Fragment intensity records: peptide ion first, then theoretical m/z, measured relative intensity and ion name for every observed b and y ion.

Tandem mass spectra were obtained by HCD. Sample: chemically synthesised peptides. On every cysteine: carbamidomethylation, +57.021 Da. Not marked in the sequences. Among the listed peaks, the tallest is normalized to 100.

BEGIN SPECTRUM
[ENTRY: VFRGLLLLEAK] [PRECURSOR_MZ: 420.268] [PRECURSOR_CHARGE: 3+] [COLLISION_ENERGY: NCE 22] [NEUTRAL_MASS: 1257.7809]
peak_mz	int	Ion
147.113	4	y1
218.150	17	y2
230.642	8	y4++
287.179	20	b5++
343.726	17	y6++
347.193	17	y3
400.268	6	y7++
460.277	77	y4
506.829	8	y9++
573.351	100	b5
580.364	51	y10++
686.445	68	y6
799.519	17	b7
END SPECTRUM

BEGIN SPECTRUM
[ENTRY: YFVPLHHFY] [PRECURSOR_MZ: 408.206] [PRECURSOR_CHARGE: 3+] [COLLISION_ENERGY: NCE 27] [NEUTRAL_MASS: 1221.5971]
peak_mz	int	Ion
182.081	9	y1
311.139	14	b2
329.150	9	y2
407.206	100	y6++
410.207	3	b3
447.735	1	b7++
456.740	17	y7++
466.208	13	y3
507.260	1	b4
530.274	3	y8++
603.267	17	y4
716.352	8	y5
813.404	52	y6
END SPECTRUM

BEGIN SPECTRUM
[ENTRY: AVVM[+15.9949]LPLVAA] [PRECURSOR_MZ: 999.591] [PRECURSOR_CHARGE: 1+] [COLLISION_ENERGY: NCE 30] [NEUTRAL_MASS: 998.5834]
peak_mz	int	Ion
171.113	12	b2
260.160	12	y3
270.181	37	b3
417.217	100	b4
470.297	68	y5
530.301	62	b5
583.381	13	y6
627.353	22	b6
740.438	26	b7
839.506	13	b8
END SPECTRUM

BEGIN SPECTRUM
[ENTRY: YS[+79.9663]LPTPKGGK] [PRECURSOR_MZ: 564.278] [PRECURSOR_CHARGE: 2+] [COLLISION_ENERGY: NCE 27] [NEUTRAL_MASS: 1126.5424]
peak_mz	int	Ion
147.113	2	y1
261.156	4	y3
331.069	3	b2
342.706	11	y7++
399.248	2	y8++
482.747	1	y9++
486.303	15	y5
587.351	5	y6
684.404	100	y7
797.488	4	y8
END SPECTRUM

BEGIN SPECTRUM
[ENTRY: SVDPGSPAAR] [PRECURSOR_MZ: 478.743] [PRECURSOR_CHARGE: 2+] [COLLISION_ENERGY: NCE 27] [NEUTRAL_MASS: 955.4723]
peak_mz	int	Ion
187.108	38	b2
302.135	30	b3
328.180	80	y7++
385.693	40	y8++
414.246	24	y4
501.278	7	y5
543.241	1	b6
558.299	17	y6
655.352	100	y7
770.379	46	y8
END SPECTRUM

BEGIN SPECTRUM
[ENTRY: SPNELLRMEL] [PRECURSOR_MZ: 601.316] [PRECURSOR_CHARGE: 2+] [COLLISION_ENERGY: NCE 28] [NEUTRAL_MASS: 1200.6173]
peak_mz	int	Ion
132.102	39	y1
185.092	37	b2
299.135	6	b3
392.185	7	y3
405.727	16	b7++
428.178	43	b4
471.247	7	b8++
509.273	6	y8++
535.769	53	b9++
541.262	21	b5
548.286	60	y4
557.800	81	y9++
654.346	9	b6
661.370	92	y5
774.454	84	y6
810.447	24	b7
903.497	71	y7
941.487	14	b8
1017.540	100	y8
1070.530	26	b9
END SPECTRUM

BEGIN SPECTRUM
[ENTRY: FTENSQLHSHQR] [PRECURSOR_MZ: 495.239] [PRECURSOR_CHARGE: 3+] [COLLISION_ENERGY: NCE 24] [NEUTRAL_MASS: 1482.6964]
peak_mz	int	Ion
175.119	2	y1
249.123	16	b2
303.178	1	y2
440.236	1	y3
496.755	7	y8++
527.268	5	y4
553.776	22	y9++
618.297	100	y10++
664.327	5	y5
668.821	68	y11++
END SPECTRUM

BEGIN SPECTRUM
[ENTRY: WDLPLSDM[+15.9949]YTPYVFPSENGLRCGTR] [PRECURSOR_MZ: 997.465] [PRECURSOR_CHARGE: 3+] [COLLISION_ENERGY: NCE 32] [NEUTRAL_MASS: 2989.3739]
peak_mz	int	Ion
175.119	12	y1
302.114	54	b2
333.188	2	y3
415.198	9	b3
467.238	9	y8++
493.219	2	y4
512.250	9	b4
623.802	21	y11++
625.334	2	b5
697.336	19	y12++
746.870	5	y13++
819.425	2	y7
827.393	2	b7
828.402	4	y14++
876.928	100	y15++
927.452	31	y16++
933.468	7	y8
1008.983	24	y17++
1082.501	17	y18++
1140.015	13	y19++
1183.531	29	y20++
1240.073	9	y21++
1246.596	2	y11
1288.599	23	y22++
1402.655	3	y24++
1752.849	2	y15
END SPECTRUM

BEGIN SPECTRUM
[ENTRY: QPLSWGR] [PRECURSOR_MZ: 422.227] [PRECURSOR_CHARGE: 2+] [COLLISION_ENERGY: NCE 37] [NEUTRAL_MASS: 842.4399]
peak_mz	int	Ion
175.119	54	y1
232.140	43	y2
358.198	1	y6++
418.220	40	y3
505.252	100	y4
618.336	88	y5
715.389	10	y6
END SPECTRUM